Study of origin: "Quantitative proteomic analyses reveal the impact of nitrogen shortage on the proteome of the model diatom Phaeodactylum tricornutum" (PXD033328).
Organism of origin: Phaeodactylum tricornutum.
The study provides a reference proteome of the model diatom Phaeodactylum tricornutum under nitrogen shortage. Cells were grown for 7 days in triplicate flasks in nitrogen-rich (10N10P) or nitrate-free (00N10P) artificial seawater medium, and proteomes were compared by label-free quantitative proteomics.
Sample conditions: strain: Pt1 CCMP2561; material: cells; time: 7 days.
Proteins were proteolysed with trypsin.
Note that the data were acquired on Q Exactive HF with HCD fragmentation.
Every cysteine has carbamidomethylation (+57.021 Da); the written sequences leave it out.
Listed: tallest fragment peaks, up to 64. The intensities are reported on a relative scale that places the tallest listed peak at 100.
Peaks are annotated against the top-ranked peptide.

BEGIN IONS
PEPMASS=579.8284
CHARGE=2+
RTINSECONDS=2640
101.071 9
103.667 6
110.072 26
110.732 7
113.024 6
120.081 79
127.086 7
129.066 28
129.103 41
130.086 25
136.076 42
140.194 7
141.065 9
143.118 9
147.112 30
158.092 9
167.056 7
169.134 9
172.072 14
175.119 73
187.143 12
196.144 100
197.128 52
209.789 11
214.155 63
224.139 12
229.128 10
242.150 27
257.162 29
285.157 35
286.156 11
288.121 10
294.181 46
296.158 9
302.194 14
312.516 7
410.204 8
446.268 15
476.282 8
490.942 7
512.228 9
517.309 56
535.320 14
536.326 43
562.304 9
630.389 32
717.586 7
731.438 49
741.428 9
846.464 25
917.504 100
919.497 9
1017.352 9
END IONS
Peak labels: 175.119 is y1 +R, 446.268 is y4 +TVA, 517.309 is y5 +A, 630.389 is y6 +L, 731.438 is y7 +T, 846.464 is y8 +D, 917.504 is y9 +A, 242.150 is b2 +QI, 158.092 is y1-NH3, 229.128 is y2-NH3, 224.139 is b2-H2O, 296.158 is b3-NH3, 410.204 is b4-H2O, 512.228 is b5-NH3, 101.071 is a1, 214.155 is a2, 288.121 is ADT internal
Possible sequences:
* QIADTLATVAR (0.99)
Mods: none
Calculated mass: 1157.6404 Da
Precursor error: +1.6 ppm
Matched intensity: 40%
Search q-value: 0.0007
Protein match: MPN domain-containing protein (PTTT1_LOCUS51676, A0A8J9TEL0)
Neutral mass: 1157.642 Da